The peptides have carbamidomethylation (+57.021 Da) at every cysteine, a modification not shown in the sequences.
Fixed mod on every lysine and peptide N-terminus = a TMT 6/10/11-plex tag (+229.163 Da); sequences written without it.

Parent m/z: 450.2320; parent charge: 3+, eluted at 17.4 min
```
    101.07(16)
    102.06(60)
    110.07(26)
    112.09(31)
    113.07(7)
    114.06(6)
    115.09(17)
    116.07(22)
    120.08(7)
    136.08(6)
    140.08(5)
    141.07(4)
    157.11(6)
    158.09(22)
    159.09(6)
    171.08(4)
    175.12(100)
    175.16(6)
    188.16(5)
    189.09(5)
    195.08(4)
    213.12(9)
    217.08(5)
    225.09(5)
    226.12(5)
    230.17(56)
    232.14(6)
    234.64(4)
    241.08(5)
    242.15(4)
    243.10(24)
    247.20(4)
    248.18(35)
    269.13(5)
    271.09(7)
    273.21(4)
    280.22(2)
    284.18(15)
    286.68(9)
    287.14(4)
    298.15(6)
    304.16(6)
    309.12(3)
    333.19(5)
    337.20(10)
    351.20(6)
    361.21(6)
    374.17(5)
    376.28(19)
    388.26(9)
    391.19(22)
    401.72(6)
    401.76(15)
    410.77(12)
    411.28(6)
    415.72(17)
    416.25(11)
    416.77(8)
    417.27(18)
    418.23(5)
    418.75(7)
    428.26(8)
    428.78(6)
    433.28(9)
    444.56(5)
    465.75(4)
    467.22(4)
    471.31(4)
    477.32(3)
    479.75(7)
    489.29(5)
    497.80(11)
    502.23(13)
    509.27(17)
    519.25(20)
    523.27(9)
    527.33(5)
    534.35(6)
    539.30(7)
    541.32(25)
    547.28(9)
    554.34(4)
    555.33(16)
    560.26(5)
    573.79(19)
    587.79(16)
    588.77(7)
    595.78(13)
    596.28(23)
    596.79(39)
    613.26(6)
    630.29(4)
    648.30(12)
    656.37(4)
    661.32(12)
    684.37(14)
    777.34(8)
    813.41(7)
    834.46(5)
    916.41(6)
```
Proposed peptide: WREEQSER
Assignment confidence: 0.99
Modifications: only the fixed ones
Elemental formula: C54[13C]4H90N17[15N]O19
Calculated mass: 1347.6734 Da
Stretches of unproven order: none
Ions assigned: Q immonium at 101.07; E immonium at 102.06; R-NH3 immonium at 112.09; y1-H2O at 157.11; y1-NH3 at 158.09; W immonium at 159.09; y1 at 175.12; tag ion at 230.17; b2++ at 286.68; y2-NH3 at 287.14; y2 at 304.16; b3++ at 351.20; y3-NH3 at 374.17; a1 at 388.26; y3 at 391.19; b4++ at 415.72; b1 at 416.25; precursor-NH3+++ at 444.56; y7++ at 467.22; b5++ at 479.75; y4-NH3 at 502.23; y4 at 519.25; b6++ at 523.27; b2-H2O at 554.34; b2-NH3 at 555.33; b7++ at 587.79; y5-H2O at 630.29; y5 at 648.30; b3-NH3 at 684.37; y6 at 777.34; b4-NH3 at 813.41; y7-NH3 at 916.41

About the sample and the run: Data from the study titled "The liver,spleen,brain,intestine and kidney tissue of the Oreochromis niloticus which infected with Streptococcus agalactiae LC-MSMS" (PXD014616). The material is from Oreochromis niloticus niloticus. Nile tilapia were infected with a virulent Streptococcus agalactiae strain (HN016) or its attenuated passage-derived strain (YM001), alongside uninfected controls, to study how the pathogen causes acute meningitis. Host tissues were analysed by TMT-labelled quantitative proteomics with high-pH peptide fractionation. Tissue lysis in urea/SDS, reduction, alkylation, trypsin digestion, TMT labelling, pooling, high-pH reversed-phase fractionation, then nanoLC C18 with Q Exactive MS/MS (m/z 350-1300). Protein cleavage by trypsin. Instrument: Q Exactive (fragmentation by HCD).